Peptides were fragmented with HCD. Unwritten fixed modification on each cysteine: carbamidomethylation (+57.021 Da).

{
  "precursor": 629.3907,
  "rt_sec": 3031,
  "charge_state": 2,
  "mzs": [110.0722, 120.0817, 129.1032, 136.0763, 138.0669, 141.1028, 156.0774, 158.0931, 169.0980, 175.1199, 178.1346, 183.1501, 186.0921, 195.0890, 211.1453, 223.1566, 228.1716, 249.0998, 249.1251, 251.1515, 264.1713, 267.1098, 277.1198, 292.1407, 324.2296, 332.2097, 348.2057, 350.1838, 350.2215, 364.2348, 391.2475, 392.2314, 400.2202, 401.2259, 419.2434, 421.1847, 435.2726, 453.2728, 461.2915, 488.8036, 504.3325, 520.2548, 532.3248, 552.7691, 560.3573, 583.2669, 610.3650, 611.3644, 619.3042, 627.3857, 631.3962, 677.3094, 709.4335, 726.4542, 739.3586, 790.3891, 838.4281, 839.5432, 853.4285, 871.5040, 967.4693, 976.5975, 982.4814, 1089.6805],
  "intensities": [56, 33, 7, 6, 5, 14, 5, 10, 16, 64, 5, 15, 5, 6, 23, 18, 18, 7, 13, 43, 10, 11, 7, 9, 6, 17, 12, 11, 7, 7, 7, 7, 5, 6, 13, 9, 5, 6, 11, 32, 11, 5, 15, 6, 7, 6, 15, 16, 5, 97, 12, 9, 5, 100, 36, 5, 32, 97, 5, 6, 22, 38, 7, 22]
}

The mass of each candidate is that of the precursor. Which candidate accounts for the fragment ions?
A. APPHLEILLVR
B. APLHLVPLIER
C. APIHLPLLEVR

Answer: B
Count the b and y ions that match: 4 for A, 11 for B and 9 for C.

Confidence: almost certain
What each peak is: 726.4542 -> y6, 627.3857 -> y5, 839.5432 -> y7, 175.1199 -> y1, 110.0722 -> Imm-H, 251.1515 -> int(LH), 976.5975 -> y8, 488.8036 -> y8²⁺, 211.1453 -> int(PL), 1089.6805 -> y9, 223.1566 -> int(LH-CO), 169.0980 -> b2, 532.3248 -> b5, 183.1501 -> int(PL-CO), 610.3650 -> y5-NH3, 141.1028 -> a2, 419.2434 -> b4, 348.2057 -> int(PLH), 631.3962 -> b6, 504.3325 -> a5, 461.2915 -> int(PLHL), 264.1713 -> b3-H2O, 158.0931 -> y1-NH3, 391.2475 -> a4, 560.3573 -> int(PLHLV), 364.2348 -> int(LHL), 350.2215 -> int(HLV), 453.2728 -> int(PLIE), 324.2296 -> int(PLI), 709.4335 -> y6-NH3, 400.2202 -> y3-NH3